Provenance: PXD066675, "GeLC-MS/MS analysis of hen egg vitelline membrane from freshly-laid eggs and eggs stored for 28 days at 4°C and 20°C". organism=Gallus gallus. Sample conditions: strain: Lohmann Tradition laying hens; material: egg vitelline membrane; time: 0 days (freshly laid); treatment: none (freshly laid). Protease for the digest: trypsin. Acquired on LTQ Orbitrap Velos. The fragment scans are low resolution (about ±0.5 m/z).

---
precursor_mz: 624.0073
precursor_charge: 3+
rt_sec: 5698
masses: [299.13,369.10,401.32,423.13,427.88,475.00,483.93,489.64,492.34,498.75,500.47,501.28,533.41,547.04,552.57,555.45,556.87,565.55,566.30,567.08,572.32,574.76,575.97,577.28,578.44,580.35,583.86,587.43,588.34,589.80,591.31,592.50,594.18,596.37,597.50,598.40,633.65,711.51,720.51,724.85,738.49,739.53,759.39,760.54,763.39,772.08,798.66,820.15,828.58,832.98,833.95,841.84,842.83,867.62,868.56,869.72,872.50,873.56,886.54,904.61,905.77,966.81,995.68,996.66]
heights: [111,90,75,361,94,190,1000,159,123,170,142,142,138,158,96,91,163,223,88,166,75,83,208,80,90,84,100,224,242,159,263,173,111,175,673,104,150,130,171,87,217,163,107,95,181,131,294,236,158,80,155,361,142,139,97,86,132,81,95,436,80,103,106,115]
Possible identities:
1. TLINYDPSPASNPVIIR	99%
Formula: C84H136N22O26
Calculated mass: 1868.9996 Da
Error: +0.2 ppm
Bond coverage: 10 of 16
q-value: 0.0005
Taxon: Gallus gallus
Measured neutral mass: 1869.000 Da
Stretches of unproven order: T1-L2, N4-Y5, P7-S8, P9-A10, I15-R17
Explained peaks: 401.32 -> y3; 500.47 -> y4; 597.50 -> y5; 711.51 -> y6; 798.66 -> y7; 966.81 -> y9; 483.93 -> y9++; 575.97 -> y11++; 633.65 -> y12++; 772.08 -> y14++; 828.58 -> y15++; 720.51 -> b6; 904.61 -> b8; 587.43 -> b5-H2O; 577.28 -> a5; 598.40 -> y5 M+1; 905.77 -> b8 M+1